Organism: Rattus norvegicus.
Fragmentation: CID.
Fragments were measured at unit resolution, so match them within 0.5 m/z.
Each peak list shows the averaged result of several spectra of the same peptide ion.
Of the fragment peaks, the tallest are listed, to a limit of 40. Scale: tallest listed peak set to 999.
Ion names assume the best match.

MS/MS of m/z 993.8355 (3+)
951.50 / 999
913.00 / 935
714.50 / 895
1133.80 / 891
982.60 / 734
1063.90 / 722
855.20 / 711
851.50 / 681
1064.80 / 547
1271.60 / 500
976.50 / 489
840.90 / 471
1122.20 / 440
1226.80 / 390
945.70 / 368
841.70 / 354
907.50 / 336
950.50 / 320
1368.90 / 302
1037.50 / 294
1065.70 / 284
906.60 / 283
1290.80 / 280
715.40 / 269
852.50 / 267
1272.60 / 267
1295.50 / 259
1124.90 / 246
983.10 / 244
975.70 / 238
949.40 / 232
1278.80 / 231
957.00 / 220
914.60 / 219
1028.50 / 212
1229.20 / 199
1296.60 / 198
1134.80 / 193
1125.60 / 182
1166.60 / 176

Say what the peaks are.
714.50: y(5)
715.40: y(5) 13C
851.50: y(6)
852.50: y(6) 13C
855.20: y(14)(2+)
907.50: b(16)(2+)
914.60: b(8)
950.50: y(7)
976.50: y(16)(2+)
1028.50: b(9)
1037.50: y(8)
1133.80: y(19)(2+) or b(20)(2+)
1166.60: y(9)
1226.80: b(21)(2+)
1271.60: b(11)
1272.60: b(11) 13C
1290.80: b(22)(2+)
1295.50: y(10) or y(22)-H2O(2+)
1368.90: y(23)(2+) or b(23)(2+)

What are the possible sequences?
RSEVLESLNKDAVNEEESVHWQRPK - very strong, 99%